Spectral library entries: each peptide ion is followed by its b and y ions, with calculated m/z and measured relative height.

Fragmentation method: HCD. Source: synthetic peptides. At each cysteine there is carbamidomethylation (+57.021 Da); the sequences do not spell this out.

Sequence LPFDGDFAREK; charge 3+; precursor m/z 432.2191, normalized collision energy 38
(147.113,44) [y1]|(211.144,13) [b2]
(276.155,6) [y2]|(325.685,24) [y5++]
(383.198,5) [y6++]|(411.709,17) [y7++]
(432.257,49) [y3]|(469.222,35) [y8++]
(503.294,65) [y4]|(542.757,8) [y9++]
(645.288,4) [b6]|(650.362,90) [y5]
(765.389,23) [y6]|(822.410,79) [y7]
(937.437,100) [y8]|(1084.506,22) [y9]

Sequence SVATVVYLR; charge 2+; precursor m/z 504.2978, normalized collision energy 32
(175.119,9) [y1]|(187.108,41) [b2]
(258.145,9) [b3]|(288.203,3) [y2]
(359.193,3) [b4]|(451.266,15) [y3]
(550.335,41) [y4]|(649.403,30) [y5]
(750.451,38) [y6]|(821.488,100) [y7]

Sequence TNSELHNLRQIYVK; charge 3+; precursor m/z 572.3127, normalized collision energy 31
(147.113,19) [y1]|(216.098,27) [b2]
(246.181,8) [y2]|(303.130,4) [b3]
(409.245,7) [y3]|(432.173,2) [b4]
(460.290,1) [y7++]|(517.311,6) [y8++]
(585.841,31) [y9++]|(597.305,6) [b10++]
(642.383,33) [y10++]|(650.387,1) [y5]
(653.847,11) [b11++]|(706.904,22) [y11++]
(735.378,14) [b12++]|(750.420,100) [y12++]
(784.913,3) [b13++]|(806.488,1) [y6]
(807.442,23) [y13++]|(919.572,2) [y7]
(1033.615,4) [y8]|(1170.674,2) [y9]

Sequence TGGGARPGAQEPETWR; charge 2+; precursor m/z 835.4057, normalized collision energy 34
(175.119,45) [y1]|(361.198,9) [y2]
(462.246,27) [y3]|(500.258,36) [b6]
(585.781,9) [y10++]|(655.310,18) [b14++]
(663.831,9) [y11++]|(688.341,73) [y5]
(817.384,18) [y6]|(853.427,18) [b10]
(982.470,64) [b11]|(1170.554,100) [y10]
(1208.565,27) [b13]|(1309.613,18) [b14]